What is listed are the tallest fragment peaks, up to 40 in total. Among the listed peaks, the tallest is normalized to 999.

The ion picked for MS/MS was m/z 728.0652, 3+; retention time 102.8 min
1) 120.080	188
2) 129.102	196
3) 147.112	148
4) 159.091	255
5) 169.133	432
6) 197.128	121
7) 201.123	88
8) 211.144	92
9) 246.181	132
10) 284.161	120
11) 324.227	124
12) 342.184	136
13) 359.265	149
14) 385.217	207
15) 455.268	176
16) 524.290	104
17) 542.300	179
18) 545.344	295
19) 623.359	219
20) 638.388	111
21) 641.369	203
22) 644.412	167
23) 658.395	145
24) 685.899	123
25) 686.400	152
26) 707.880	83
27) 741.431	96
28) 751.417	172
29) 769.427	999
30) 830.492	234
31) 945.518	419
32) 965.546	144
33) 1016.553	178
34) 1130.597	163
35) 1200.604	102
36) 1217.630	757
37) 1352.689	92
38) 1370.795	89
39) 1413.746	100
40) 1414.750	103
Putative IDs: {"MPLLSVQPVSNADWVWLVK": 0.98}
Modified residues: none
Chemical formula: C103H160N24O26S
Precursor error: +3.7 ppm
Backbone bonds with an ion: 15 of 18
From protein: Brefeldin A-inhibited guanine nucleotide-exchange protein 3 (ARFGEF3, Q5TH69)
Protein positions: 1884-1902
Matched peaks:
129.10 → y1-H2O
147.11 → y1
159.09 → imm. W
169.13 → internal PV-CO
197.13 → internal PV
201.12 → internal LS
211.14 → internal PL
246.18 → y2
284.16 → internal PVS
324.23 → internal PLL
342.18 → b3
359.27 → y3
455.27 → b4
524.29 → b5-H2O
542.30 → b5
545.34 → y4
623.36 → b6-H2O
638.39 → internal PLLSVQ
641.37 → b6
644.41 → y5
741.43 → a7
751.42 → b7-H2O
769.43 → b7
830.49 → y6
945.52 → y7
965.55 → b9
1016.55 → y8
1130.60 → y9
1200.60 → y10-NH3
1217.63 → y10
1352.69 → b13
1413.75 → y12
1414.75 → y12 isotope

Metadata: In terms of species, the sample is from Homo sapiens. Experimental condition: strain: U2OS; material: cells; genotype: overexpression of TMEM55B-GFP; extract: GFP immunoprecipitation, gel bands. The peptides result from digestion with trypsin. Spectra were recorded on Orbitrap Fusion Lumos using HCD fragmentation.